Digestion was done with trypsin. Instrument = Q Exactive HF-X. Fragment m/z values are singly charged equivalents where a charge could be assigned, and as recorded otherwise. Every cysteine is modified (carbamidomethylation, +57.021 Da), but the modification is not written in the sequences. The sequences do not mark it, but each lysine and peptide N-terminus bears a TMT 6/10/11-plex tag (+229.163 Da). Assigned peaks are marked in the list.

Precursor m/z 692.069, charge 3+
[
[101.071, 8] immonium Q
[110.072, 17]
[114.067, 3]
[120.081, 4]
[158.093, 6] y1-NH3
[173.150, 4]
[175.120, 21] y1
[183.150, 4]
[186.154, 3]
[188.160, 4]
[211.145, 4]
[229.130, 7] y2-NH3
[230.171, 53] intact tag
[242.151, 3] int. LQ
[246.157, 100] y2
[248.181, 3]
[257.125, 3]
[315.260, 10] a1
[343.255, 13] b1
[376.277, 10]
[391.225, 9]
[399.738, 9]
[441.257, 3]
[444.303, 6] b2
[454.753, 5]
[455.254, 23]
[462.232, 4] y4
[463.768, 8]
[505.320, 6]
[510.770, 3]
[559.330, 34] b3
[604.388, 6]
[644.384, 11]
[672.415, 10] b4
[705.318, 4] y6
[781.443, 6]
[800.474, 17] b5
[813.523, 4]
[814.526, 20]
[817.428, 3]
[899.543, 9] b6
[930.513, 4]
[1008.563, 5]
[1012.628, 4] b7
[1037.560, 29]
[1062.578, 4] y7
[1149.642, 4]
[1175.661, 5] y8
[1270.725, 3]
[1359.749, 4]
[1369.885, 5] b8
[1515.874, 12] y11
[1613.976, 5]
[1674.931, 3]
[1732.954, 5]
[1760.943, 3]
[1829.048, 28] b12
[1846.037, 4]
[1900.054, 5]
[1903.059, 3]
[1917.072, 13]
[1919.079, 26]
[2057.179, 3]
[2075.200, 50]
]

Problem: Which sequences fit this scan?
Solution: LTDLQVIKNETDAR - 0.99

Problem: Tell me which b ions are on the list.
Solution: b1, b2, b3, b4, b5, b6, b7, b8 and b12.

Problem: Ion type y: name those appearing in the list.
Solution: y1, y2, y4, y6, y7, y8 and y11.

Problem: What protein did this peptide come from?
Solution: Nesprin-2 (SYNE2, Q8WXH0), residues 1156 to 1169.

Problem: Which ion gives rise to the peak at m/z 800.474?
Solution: Ion b5 is the peak at m/z 800.474: the first 5 residues (LTDLQ), charge 1+.